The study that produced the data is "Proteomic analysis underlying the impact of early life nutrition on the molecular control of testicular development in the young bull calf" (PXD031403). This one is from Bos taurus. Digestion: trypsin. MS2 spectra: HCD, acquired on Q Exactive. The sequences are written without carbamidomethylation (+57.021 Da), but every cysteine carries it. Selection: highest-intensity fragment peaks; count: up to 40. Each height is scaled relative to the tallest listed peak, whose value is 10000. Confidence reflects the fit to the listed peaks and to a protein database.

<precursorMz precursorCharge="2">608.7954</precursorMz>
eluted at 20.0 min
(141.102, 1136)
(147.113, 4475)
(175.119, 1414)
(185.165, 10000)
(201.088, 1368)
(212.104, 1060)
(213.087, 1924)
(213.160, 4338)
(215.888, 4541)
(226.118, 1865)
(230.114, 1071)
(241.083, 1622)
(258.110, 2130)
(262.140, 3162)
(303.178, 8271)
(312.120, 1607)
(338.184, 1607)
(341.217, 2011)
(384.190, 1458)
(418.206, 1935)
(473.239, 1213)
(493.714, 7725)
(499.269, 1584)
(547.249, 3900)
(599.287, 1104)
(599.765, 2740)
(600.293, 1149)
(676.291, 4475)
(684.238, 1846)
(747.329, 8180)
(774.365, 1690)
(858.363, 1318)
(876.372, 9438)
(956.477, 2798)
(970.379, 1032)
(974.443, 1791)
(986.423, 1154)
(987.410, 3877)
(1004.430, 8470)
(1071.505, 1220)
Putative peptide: LVQEAEEDQR [very high, 99%]
Calculated monoisotopic mass: 1215.5731 Da
Error: +2.5 ppm
Share of listed intensity explained: 66%
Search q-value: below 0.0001
From protein: Olfactomedin like 1 (OLFML1, F1N583)
Residues: 123-132
Precursor neutral mass: 1215.576 Da
Interpreted peaks:
185.165  a2
876.372  y7
1004.430  y8
303.178  y2
747.329  y6
493.714  y8-H2O^2
676.291  y5
213.160  b2
547.249  y4
987.410  y8-NH3
258.110  internal QE
341.217  b3
418.206  y3
175.119  y1
201.088  internal EA
858.363  y7-H2O
986.423  y8-H2O
230.114  internal QE-CO